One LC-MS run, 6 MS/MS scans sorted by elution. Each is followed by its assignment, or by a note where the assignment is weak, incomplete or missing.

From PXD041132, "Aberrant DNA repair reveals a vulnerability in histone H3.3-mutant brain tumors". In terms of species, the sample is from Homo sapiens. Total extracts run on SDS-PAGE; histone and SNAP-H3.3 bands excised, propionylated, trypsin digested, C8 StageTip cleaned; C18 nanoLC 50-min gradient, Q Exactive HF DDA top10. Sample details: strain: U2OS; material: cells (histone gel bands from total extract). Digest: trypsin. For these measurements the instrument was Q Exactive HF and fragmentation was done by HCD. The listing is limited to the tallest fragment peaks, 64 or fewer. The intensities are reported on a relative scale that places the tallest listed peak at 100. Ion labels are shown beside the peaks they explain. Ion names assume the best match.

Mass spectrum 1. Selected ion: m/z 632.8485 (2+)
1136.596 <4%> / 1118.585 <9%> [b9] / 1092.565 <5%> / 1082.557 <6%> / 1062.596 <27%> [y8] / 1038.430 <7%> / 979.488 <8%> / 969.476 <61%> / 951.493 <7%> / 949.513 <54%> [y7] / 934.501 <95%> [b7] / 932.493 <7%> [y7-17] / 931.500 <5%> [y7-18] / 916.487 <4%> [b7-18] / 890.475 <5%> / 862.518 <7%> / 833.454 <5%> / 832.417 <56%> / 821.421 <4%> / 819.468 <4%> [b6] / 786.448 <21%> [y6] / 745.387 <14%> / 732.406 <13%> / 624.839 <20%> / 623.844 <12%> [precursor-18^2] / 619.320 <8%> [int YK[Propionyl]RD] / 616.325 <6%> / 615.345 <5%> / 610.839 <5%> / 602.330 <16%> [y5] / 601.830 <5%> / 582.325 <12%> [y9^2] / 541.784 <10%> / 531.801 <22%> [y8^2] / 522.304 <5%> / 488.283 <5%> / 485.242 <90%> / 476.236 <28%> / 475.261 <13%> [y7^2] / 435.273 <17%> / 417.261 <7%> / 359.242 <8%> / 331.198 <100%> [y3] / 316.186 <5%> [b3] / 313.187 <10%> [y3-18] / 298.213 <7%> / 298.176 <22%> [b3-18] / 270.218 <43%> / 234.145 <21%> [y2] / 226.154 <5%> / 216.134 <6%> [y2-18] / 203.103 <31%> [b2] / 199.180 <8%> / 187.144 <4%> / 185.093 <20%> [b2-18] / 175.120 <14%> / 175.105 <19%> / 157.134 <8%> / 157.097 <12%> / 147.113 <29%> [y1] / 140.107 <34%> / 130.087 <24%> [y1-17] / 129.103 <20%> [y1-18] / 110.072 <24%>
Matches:
#1 TTIYK[Propionyl]RDPSK (confidence 90%)
Monoisotopic mass: 1263.6823 Da
Precursor mass error: +0.1 ppm
From protein: Proliferation-associated protein 2G4 (PA2G4, Q9UQ80)
Order not fixed by the main ion series: none

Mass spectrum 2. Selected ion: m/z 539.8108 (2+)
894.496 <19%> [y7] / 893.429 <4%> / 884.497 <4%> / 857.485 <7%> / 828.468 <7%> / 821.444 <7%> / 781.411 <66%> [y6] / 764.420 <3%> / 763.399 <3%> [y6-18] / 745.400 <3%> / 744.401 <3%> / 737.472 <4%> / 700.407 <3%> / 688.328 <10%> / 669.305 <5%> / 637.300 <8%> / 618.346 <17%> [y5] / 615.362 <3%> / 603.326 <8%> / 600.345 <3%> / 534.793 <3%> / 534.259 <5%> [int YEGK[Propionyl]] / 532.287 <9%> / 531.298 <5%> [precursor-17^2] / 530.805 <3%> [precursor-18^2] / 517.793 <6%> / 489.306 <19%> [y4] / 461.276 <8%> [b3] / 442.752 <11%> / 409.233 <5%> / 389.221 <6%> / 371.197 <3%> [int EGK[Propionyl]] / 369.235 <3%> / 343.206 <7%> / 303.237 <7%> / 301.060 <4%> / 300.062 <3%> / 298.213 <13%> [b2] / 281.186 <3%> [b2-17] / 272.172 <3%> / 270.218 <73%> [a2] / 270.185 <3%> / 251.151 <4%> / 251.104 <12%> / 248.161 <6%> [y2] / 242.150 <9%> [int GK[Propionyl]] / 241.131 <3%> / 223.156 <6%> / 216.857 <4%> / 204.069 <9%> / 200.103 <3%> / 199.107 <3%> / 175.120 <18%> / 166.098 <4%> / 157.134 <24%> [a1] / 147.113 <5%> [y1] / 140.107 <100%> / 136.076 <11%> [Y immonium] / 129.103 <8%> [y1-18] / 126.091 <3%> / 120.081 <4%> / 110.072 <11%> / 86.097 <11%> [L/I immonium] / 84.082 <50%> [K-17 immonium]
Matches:
#1 K[Propionyl]LYEGK[Propionyl]TK (confidence 90%)
Monoisotopic mass: 1077.6070 Da
Precursor mass error: +0.0 ppm
From protein: Bifunctional phosphoribosylaminoimidazole carboxylase/phosphoribosylaminoimidazole succinocarboxamide synthetase (PAICS, P22234)
Order not fixed by the main ion series: G5-K6

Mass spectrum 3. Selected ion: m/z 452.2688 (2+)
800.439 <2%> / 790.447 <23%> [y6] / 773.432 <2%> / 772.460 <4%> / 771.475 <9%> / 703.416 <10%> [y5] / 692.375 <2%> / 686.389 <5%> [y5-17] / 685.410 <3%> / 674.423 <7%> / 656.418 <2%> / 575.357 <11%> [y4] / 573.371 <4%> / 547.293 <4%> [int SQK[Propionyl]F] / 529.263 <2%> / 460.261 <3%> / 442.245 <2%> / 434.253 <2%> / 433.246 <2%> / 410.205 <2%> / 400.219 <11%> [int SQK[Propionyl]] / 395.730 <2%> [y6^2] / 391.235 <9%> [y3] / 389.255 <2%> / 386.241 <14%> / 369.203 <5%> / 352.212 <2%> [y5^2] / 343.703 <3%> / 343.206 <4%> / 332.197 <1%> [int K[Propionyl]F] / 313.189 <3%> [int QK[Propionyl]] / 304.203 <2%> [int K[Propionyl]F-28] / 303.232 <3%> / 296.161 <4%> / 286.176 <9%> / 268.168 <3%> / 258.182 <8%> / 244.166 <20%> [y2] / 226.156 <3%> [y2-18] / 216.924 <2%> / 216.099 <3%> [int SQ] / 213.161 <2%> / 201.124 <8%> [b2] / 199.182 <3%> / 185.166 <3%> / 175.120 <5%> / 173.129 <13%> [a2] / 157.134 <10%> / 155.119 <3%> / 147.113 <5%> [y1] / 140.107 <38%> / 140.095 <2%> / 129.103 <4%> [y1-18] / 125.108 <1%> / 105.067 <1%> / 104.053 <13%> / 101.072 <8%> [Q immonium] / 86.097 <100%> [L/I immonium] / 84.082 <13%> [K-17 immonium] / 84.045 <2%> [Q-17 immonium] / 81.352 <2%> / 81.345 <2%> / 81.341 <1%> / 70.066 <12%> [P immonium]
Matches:
#1 LSQK[Propionyl]FPK (confidence 90%)
Monoisotopic mass: 902.5226 Da
Precursor mass error: +0.5 ppm
Order not fixed by the main ion series: none

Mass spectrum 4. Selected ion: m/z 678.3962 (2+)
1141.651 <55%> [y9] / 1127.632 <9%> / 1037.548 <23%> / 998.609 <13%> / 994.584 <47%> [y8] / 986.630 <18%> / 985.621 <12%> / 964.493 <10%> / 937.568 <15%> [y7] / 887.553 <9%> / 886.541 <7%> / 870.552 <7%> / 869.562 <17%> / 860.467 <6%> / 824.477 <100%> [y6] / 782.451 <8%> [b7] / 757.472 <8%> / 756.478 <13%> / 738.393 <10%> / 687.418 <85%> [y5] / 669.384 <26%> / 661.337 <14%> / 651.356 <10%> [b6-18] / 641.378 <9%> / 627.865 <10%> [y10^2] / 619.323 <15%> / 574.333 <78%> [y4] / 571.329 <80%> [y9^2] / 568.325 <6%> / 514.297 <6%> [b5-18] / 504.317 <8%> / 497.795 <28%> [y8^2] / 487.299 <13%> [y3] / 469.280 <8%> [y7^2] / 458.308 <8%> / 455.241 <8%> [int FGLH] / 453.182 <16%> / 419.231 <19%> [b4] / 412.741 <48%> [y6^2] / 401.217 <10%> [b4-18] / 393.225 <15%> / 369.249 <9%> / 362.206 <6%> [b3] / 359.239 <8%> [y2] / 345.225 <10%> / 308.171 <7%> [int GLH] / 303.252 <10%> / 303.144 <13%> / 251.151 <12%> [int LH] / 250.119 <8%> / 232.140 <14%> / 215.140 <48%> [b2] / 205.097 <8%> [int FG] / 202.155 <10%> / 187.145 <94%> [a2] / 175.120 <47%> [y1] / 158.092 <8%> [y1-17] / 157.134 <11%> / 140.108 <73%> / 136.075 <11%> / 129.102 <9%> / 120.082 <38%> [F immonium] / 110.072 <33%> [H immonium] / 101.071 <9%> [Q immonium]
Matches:
#1 TLFGLHLSQK[Propionyl]R (confidence 90%)
Monoisotopic mass: 1354.7721 Da
Precursor mass error: +4.2 ppm
From protein: Bifunctional purine biosynthesis protein ATIC (ATIC, P31939)
Order not fixed by the main ion series: none

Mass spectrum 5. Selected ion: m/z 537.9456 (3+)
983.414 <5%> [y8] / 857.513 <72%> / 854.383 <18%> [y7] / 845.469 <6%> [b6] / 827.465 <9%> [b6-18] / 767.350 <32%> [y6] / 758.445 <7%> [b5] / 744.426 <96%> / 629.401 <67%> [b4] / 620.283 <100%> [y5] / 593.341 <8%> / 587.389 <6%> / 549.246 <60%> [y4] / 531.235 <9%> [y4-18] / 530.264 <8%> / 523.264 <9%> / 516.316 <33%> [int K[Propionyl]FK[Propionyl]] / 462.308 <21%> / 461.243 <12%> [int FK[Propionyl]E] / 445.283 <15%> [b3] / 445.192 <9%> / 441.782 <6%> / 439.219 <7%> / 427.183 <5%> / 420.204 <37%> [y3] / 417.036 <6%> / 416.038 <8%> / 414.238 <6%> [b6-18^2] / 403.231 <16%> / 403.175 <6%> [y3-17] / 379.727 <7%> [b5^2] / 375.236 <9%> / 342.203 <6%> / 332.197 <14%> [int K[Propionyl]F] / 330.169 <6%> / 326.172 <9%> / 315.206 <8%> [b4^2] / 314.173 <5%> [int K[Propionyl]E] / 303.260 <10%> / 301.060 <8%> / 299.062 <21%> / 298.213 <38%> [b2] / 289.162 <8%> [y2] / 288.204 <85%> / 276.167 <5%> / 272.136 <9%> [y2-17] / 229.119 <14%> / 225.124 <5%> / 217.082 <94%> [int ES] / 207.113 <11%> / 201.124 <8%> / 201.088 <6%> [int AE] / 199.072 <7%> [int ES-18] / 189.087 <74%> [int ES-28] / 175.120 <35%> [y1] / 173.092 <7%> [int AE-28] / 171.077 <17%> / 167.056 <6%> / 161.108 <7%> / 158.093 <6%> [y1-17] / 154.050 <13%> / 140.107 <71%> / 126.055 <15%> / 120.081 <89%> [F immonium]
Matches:
#1 IK[Propionyl]FK[Propionyl]ESFAEMNR (confidence 75%)

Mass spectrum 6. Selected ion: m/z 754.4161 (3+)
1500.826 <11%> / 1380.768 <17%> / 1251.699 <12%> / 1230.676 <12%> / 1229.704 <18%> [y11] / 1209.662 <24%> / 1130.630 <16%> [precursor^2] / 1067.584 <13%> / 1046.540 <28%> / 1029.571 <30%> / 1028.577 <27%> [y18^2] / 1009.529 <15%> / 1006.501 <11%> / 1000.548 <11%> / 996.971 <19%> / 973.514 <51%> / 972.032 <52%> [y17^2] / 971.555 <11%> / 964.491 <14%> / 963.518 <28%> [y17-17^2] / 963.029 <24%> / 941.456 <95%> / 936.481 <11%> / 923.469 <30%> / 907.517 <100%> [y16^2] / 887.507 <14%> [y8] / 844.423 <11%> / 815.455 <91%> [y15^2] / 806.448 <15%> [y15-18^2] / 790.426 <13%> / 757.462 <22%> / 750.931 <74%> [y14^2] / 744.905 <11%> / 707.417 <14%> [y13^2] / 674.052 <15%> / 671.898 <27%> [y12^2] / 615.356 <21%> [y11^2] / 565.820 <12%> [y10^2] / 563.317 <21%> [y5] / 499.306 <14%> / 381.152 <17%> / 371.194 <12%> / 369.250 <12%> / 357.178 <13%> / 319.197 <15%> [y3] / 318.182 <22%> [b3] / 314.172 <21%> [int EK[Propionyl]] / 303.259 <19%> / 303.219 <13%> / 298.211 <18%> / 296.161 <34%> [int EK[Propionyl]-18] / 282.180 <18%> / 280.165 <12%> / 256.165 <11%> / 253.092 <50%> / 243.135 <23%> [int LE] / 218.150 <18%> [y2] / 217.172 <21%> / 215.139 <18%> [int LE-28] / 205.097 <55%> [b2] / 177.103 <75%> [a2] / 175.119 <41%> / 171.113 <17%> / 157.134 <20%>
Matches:
#1 GFLEK[Propionyl]ESAIVSRPLNPFTAK selected as M+1 (confidence 90%)
Monoisotopic mass: 2259.2263 Da
From protein: Nitric oxide synthase-interacting protein (NOSIP, Q9Y314)
Order not fixed by the main ion series: G1-F2, S11-R12, P13-N15, P16-F17, A19-K20